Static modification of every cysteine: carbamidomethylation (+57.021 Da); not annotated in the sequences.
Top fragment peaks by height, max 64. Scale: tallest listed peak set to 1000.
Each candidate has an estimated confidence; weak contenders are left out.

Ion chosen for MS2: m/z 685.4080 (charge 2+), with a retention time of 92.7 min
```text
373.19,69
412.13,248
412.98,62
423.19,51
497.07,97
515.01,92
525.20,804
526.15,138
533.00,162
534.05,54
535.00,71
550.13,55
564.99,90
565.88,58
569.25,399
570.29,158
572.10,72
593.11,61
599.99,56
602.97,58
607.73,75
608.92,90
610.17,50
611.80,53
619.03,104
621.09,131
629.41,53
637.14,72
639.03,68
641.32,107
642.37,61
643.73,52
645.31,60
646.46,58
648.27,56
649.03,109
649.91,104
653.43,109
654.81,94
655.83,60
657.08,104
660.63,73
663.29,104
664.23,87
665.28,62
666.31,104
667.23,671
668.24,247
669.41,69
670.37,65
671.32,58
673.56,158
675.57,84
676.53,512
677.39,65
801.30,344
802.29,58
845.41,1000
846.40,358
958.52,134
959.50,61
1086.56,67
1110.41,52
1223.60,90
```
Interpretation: [+26.0157]-GAEQIYIPVLIK
Est. probability: 75%
Alternative assignments: none found
Identified fragments: 373.19 (y3), 569.25 (y5), 845.41 (y7), 423.19 (y7^2+), 958.52 (y8), 1086.56 (y9), 412.13 (b4), 525.20 (b5), 801.30 (b7), 1110.41 (b10), 1223.60 (b11), 676.53 (parent-H2O^2+), 412.98 (b4 iso1), 526.15 (b5 iso1), 570.29 (y5 iso1), 802.29 (b7 iso1), 846.40 (y7 iso1), 959.50 (y8 iso1)

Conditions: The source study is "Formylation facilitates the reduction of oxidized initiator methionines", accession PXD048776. The sample analysed here came from Escherichia coli. Peptides were produced with trypsin as the protease. The fragments were produced by CID. The fragment scans are low resolution (about ±0.5 m/z).